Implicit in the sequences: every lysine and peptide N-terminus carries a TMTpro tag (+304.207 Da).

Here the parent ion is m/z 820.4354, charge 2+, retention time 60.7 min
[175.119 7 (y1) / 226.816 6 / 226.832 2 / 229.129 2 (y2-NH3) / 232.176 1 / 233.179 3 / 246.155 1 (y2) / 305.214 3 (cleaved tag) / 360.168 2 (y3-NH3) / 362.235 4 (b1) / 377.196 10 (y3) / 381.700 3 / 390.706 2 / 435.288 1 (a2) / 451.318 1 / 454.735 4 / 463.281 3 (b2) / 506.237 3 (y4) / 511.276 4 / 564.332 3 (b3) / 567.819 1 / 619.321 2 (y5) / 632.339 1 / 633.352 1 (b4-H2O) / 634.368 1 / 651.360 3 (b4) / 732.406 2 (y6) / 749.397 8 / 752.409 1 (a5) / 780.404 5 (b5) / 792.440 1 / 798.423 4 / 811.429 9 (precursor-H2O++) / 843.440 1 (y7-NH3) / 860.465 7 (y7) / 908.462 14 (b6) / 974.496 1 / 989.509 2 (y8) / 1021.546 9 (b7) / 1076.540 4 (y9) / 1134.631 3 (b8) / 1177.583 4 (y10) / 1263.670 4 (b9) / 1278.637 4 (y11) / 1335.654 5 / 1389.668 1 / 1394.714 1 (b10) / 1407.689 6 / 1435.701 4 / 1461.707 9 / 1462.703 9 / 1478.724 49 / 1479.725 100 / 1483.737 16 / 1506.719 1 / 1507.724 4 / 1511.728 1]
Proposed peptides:
  GTTSEQIIEMAR (prob. 99%)
Modified residues: only the fixed ones; Molecular formula: C62[13C]7H119N17[15N]2O24S; Calculated mass: 1638.8572 Da; Precursor mass error: -0.6 ppm; Share of listed intensity explained: 31%; Bonds covered: 11 of 11; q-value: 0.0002; Residues whose order the peaks leave open: none

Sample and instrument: The digest was prepared with trypsin. Mass spectrometer: Orbitrap Fusion Lumos.